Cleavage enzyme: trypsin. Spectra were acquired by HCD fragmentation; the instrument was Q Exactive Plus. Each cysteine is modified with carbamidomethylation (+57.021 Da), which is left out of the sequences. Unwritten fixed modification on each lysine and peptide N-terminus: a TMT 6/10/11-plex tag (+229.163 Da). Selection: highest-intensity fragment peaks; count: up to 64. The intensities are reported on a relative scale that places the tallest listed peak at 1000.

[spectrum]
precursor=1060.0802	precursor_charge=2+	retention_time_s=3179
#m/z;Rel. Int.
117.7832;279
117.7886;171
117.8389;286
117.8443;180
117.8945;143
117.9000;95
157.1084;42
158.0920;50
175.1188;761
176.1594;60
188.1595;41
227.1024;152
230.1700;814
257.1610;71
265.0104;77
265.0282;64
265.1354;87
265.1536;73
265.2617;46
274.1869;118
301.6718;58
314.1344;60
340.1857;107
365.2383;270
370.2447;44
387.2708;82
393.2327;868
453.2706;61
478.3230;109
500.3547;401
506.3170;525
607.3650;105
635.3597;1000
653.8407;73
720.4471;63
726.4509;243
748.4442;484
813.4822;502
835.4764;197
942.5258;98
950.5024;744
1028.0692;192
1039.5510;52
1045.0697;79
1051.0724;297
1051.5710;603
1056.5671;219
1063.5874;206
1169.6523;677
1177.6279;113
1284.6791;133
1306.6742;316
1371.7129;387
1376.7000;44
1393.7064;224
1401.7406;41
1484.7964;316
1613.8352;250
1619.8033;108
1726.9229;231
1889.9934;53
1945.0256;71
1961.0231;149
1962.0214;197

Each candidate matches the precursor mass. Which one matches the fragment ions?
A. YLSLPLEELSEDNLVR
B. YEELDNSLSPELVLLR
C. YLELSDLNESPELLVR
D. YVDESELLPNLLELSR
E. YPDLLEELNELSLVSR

C, YLELSDLNESPELLVR.

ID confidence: near certain, 99%
Peaks accounted for: 157.1084 is y1-H2O, 158.0920 is y1-NH3, 175.1188 is y1, 227.1024 is int(PE), 230.1700 is whole tag, 257.1610 is y2-NH3, 274.1869 is y2, 314.1344 is int(ESP), 340.1857 is int(PEL), 365.2383 is a1, 370.2447 is y3-NH3, 387.2708 is y3, 393.2327 is b1, 453.2706 is int(PELL), 478.3230 is a2, 500.3547 is y4, 506.3170 is b2, 607.3650 is a3, 635.3597 is b3, 720.4471 is a4, 726.4509 is y6, 748.4442 is b4, 813.4822 is y7, 835.4764 is b5, 942.5258 is y8, 950.5024 is b6, 1039.5510 is y9-NH3, 1051.0724 is p-H2O++, 1051.5710 is p-NH3++, 1056.5671 is y9, 1063.5874 is b7, 1169.6523 is y10, 1177.6279 is b8, 1284.6791 is y11, 1306.6742 is b9, 1371.7129 is y12, 1393.7064 is b10, 1484.7964 is y13, 1613.8352 is y14, 1619.8033 is b12, 1726.9229 is y15, 1945.0256 is b15